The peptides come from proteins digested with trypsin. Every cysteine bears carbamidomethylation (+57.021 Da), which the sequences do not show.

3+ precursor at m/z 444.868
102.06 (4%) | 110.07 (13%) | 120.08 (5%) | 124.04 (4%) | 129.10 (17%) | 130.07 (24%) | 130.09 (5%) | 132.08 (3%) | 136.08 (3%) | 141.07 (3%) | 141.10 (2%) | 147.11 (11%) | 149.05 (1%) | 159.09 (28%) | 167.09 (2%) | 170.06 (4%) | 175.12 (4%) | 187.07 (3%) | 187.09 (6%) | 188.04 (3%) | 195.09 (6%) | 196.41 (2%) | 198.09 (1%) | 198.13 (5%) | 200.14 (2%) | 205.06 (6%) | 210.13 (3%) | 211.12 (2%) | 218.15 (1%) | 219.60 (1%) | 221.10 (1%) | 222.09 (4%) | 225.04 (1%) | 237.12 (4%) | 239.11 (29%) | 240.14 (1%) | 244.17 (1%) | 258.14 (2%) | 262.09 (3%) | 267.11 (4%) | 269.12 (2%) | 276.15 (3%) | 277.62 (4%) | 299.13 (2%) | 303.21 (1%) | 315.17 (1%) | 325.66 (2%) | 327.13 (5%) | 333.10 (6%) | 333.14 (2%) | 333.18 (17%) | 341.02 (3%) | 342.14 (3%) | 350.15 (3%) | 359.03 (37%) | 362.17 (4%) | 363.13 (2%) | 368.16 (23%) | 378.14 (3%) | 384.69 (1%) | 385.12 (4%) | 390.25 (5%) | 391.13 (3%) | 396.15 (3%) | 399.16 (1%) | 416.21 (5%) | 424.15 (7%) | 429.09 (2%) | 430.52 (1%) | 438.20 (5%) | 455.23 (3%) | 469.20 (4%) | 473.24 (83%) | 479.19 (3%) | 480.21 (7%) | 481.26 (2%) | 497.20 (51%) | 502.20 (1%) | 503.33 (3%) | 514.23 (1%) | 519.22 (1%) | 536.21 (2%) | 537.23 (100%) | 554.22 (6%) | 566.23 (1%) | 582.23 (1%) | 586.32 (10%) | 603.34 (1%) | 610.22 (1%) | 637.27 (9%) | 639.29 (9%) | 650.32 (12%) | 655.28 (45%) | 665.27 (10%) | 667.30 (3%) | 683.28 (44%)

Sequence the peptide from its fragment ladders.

The precursor, m/z 444.868 with charge state 3+, has neutral mass 1331.582 Da.

The y ions, taken from the C-terminus, build up from water plus a proton (19.018):
y1 147.11: +128.09 = K
y2 276.15: +129.04 = E
y3 333.18: +57.03 = G
y4 480.21: +147.03 = M(+15.99)
y5 537.23: +57.02 = G
y6 650.32: +113.09 = L/I
Delta mass, final y ion to intact peptide (MH+): 682.27 = residues not identified by this step

b ladder from the N-terminus, baseline proton = 1.007:
b2 239.11: +238.10 = a gap, perhaps H + T
b3 368.16: +129.05 = E
b4 497.20: +129.04 = E
b5 683.28: +186.08 = W

Sequence with mass gaps: [238.10]EEWLGM(+15.99)GEK. L = Leu or Ile.

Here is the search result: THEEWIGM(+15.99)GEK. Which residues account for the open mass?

238.10: TH, 238.107 by calculation
The peptide's calculated mass is 1331.582 Da.

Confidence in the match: 0.99
Fragment annotation:
102.06,E immonium
110.07,H immonium
129.10,y1-H2O
130.09,y1-NH3
147.11,y1
159.09,W immonium
167.09,y3 2+
187.07,int. GE
205.06,int. GM(+15.99)
211.12,a2
221.10,b2-H2O
237.12,y5-CH4SO 2+
239.11,b2
258.14,y2-H2O
262.09,int. GM(+15.99)G
267.11,int. HE
269.12,y5 2+
276.15,y2
315.17,y3-H2O
325.66,y6 2+
333.14,b5-H2O 2+
333.18,y3
342.14,b5 2+
350.15,b3-H2O
368.16,b3
378.14,int. HEE-H2O
391.13,int. GM(+15.99)GE
396.15,int. HEE
416.21,y4-CH4SO
469.20,a4
473.24,y5-CH4SO
479.19,b4-H2O
480.21,y4
497.20,b4
519.22,y5-H2O
537.23,y5
582.23,int. HEEW
586.32,y6-CH4SO
650.32,y6
655.28,a5
665.27,b5-H2O
683.28,b5